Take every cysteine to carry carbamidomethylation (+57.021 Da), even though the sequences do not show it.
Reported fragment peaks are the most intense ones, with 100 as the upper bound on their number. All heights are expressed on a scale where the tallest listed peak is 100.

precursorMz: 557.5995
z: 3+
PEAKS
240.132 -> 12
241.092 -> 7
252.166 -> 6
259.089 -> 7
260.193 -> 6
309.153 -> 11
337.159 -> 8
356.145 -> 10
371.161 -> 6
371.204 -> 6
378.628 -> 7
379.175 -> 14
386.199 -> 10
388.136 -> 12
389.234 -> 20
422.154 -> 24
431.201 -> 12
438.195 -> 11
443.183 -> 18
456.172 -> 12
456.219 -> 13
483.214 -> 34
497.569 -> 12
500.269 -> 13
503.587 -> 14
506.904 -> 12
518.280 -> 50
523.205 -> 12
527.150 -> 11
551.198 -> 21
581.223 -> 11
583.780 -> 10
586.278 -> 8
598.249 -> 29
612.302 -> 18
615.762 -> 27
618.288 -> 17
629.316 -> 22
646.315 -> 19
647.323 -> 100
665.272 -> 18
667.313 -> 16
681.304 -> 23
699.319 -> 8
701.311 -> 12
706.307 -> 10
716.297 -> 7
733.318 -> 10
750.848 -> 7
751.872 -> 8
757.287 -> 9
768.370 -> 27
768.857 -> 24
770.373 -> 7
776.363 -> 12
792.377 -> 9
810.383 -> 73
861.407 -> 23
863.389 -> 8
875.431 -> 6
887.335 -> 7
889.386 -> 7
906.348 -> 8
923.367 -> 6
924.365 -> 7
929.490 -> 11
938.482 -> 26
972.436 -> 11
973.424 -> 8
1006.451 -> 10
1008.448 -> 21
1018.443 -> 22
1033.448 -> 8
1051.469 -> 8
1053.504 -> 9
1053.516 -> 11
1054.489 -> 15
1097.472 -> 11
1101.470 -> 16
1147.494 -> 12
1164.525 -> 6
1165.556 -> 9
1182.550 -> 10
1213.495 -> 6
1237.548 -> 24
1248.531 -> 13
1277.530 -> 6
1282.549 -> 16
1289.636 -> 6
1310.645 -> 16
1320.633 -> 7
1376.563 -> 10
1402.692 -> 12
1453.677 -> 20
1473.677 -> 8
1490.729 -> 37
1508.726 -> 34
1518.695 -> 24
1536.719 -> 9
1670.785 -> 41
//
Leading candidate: YS(-h2o)QKEDKYEEEIK
Posterior probability: 80%
What each peak is: y2 (260.193), internal QKE (386.199), internal EEE (388.136), y3 (389.234), internal YEE (422.154), b7++ (431.201), y4-H2O (500.269), y4 (518.280), internal YEEE (551.198), b5 (618.288), y5-H2O (629.316), y5 (647.323), b11++ (706.307), b6-NH3 (716.297), b6 (733.318), y6-H2O (792.377), y6 (810.383), b7 (861.407), y7 (938.482), b8-H2O (1006.451), y8 (1053.504), y9-H2O (1164.525), y9 (1182.550), b10 (1282.549), y10 (1310.645), p (1670.785)

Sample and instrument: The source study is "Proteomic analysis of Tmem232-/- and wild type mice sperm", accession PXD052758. Sampled organism(s): Mus musculus. The sample: material: sperm from caudal epididymis; time: 8 weeks old; multiplexed genotypes: Tmem232 knockout and wild type. Protease for the digest: trypsin. Spectra were acquired on timsTOF Pro. Note that fragments of known charge are reported as if singly charged.